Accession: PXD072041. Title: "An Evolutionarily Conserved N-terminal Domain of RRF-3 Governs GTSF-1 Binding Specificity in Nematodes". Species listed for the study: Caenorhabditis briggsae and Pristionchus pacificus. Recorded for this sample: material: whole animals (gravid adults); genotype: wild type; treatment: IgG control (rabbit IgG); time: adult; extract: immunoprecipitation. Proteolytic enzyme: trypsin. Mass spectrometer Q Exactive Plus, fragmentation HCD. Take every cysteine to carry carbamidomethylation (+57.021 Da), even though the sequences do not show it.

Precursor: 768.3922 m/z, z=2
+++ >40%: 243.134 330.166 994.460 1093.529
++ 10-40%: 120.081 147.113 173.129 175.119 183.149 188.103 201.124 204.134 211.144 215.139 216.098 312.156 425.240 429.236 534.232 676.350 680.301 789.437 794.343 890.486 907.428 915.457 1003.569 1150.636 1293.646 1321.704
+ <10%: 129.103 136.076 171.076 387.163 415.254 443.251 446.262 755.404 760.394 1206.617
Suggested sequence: IESLVSLNFENDR
Confidence: 0.99
Competing matches: none
Modifications: none | Formula: C66H106N18O24 | Monoisotopic mass: 1534.7627 Da | Explained intensity: 62% | Backbone bonds with an ion: 8 of 12 | Order not fixed by the main ion series: I1-E2, F9-D12
Peak assignments: Imm-F at 120.081 | internal SL-CO at 173.129 | y1 at 175.119 | internal SL at 201.124 | a2 at 215.139 | b2 at 243.134 | b3-H2O at 312.156 | b3 at 330.166 | y3-NH3 at 387.163 | a4 at 415.254 | b4-H2O at 425.240 | internal ESLV at 429.236 | b4 at 443.251 | y5 at 680.301 | y6 at 794.343 | y7 at 907.428 | y8 at 994.460 | y9 at 1093.529 | y10 at 1206.617 | y11 at 1293.646